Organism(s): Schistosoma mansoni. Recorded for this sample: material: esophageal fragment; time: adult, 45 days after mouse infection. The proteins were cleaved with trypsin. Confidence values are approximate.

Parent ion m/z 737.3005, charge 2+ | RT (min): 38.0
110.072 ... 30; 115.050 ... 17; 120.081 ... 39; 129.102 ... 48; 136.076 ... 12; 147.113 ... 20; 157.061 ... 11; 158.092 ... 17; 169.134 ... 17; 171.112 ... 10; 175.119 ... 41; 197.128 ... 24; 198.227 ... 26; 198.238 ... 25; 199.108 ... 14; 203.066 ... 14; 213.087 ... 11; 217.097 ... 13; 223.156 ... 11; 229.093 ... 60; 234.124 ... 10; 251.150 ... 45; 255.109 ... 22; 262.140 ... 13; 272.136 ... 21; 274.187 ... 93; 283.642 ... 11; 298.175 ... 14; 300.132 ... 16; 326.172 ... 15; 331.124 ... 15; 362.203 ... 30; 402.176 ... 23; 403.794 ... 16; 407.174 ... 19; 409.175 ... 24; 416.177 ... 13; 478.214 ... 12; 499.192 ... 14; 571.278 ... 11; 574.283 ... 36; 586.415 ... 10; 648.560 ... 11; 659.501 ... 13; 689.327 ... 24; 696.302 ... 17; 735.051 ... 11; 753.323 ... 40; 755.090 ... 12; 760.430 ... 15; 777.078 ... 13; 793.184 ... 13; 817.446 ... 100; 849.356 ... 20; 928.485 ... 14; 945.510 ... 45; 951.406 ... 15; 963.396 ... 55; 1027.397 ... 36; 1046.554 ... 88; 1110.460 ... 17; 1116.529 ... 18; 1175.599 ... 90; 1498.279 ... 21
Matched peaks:
147.113  y1
262.140  y2
409.175  y3
696.302  y5
753.323  y6
1027.397  y8
115.050  b2
229.093  b3
300.132  b4
129.102  y1-H2O
689.327  y6-CH4SO
849.356  y7-CH4SO
963.396  y8-CH4SO
1110.460  y9-CH4SO
272.136  a4
120.081  imm. F
Suggested sequence: GGNAFNC(cam)GTWM(ox)DK
Match probability: 99%
Modifications: carbamidomethylation on C7 and oxidation on M11
Calculated monoisotopic mass: 1472.5813 Da
Precursor error: +3.5 ppm
Explained intensity: 29%
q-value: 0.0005
Protein match: Glycogen debranching enzyme (A0A3Q0KC14)
Organism: Schistosoma mansoni
Order not fixed by the main ion series: N6-C7, T9-W10
Probably mixed in: TPVETQGSSALNLR (2+), giving y1 175.119, b2 199.108, b3 298.175, y7 760.430, y9 945.510, y10 1046.554, y11 1175.599